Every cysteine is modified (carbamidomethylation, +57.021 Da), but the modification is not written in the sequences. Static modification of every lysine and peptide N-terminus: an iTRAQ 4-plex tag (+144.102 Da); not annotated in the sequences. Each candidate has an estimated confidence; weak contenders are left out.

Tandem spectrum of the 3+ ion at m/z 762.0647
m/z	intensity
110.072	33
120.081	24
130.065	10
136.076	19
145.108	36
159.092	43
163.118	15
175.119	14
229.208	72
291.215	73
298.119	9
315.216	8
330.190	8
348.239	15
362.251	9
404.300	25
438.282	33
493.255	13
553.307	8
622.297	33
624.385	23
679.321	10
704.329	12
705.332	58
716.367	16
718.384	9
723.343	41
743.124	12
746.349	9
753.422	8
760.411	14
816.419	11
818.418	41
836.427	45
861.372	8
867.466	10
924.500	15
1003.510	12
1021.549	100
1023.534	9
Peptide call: NAYETLWQLPGNEGYLK 99%
Mods: only the fixed ones
Calculated monoisotopic mass: 2283.1779 Da
Matched intensity: 63%
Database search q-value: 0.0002
Source protein: Ribonucleoside-diphosphate reductase (nrdA, A0AB74ELA1)
Protein positions: 671-687
Taxon: Neisseria gonorrhoeae
Neutral mass: 2283.172 Da
Fragment annotation: 136.076: immonium Y, 145.108: whole tag, 159.092: immonium W, 291.215: y1, 330.190: b2, 404.300: y2, 493.255: b3, 622.297: b4, 624.385: y4, 705.332: b5-18, 716.367: y11-17^2, 723.343: b5, 753.422: y5, 818.418: b6-18, 836.427: b6, 867.466: y6, 924.500: y7, 1021.549: y8

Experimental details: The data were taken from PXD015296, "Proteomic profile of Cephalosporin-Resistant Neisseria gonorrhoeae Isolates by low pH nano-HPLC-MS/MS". Sample: Neisseria gonorrhoeae. Cells grown 20 h on GC agar, lysed in urea/SDS with sonication, reduced, alkylated, acetone-precipitated, trypsin-digested, iTRAQ 4plex labelled and pooled; high-pH RP fractionation into 12 fractions; nano-LC C18 on Q Exactive. Sample conditions: material: cells; medium: GC agar; time: 20 h growth; extract: whole-cell lysate, tryptic peptides; itraq channels: reference strain ATCC 49226 (114) and three cephalosporin-resistant clinical isolates (115, 116, 117). Cleaved with trypsin. The instrument was Q Exactive.